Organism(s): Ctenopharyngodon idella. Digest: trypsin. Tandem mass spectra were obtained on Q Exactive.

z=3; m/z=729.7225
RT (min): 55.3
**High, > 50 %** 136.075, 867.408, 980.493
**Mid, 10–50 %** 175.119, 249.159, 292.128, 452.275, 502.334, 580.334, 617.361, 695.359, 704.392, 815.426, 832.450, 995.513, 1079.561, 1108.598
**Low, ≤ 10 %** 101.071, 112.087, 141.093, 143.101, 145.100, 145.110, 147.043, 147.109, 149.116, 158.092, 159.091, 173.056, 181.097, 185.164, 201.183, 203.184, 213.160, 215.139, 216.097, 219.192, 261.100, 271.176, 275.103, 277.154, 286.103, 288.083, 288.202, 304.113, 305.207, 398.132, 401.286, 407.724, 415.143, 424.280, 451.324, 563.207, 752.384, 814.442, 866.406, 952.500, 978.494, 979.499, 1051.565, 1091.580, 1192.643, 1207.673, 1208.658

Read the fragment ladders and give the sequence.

Precursor neutral mass is 2186.146 Da (m/z 729.7225, charge state 3+).

We read the y series from the C-terminus, starting from water plus a proton (19.018):
y1 175.119: +156.101 = R
y2 288.202: +113.083 = L/I
y3 401.286: +113.084 = L/I
y4 502.334: +101.048 = T
y5 617.361: +115.027 = a mass that would fit D
y6 704.392: +87.031 = S
y7 832.450: +128.058 = Q
y8 995.513: +163.063 = Y
y9 1108.598: +113.085 = L/I
y10 1207.673: +99.075 = V
End of the y ladder to MH+: 979.48 = residues left unassigned

With a proton (1.007) as the starting point, the b ladder from the N-terminus reads:
b1 452.275: +451.268 = F with the terminal +304.21
b2 580.334: +128.059 = Q
b3 695.359: +115.025 = D
b4 752.384: +57.025 = G
b5 867.408: +115.024 = D
b6 980.493: +113.085 = L/I
b7 1079.561: +99.068 = V
b8 1192.643: +113.082 = L/I

Combined: [iTRAQ8plex]-FQDGDLVLYQS[gap 115.027]TLLR. These steps give only the mass of each gap. L is written for L/I.

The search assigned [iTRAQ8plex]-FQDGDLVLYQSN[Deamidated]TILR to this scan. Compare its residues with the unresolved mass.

N[Deamidated] weighs 115.027, for the gap of 115.027.
Whole peptide: calculated 2186.153 Da, measured 2186.146.

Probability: 99%
Annotation: 101.071 Q immonium, 112.087 R-NH3 immonium, 136.075 Y immonium, 158.092 y1-NH3, 173.056 DG internal, 175.119 y1, 185.164 LV-CO internal, 213.160 LV internal, 215.139 TI internal, 216.097 QS internal, 249.159 LY-CO internal, 271.176 y2-NH3, 277.154 LY internal, 286.103 SN[Deamidated]T-H2O internal, 288.083 DGD internal, 288.202 y2, 292.128 YQ internal, 304.113 SN[Deamidated]T internal, 401.286 y3, 407.724 y7-H2O^2+, 424.280 a1, 452.275 b1, 502.334 y4, 580.334 b2, 617.361 y5, 695.359 b3, 704.392 y6, 752.384 b4, 814.442 y7-H2O, 815.426 y7-NH3, 832.450 y7, 867.408 b5, 952.500 a6, 978.494 y8-NH3, 980.493 b6, 995.513 y8, 1051.565 a7, 1079.561 b7, 1091.580 y9-NH3, 1108.598 y9, 1192.643 b8, 1207.673 y10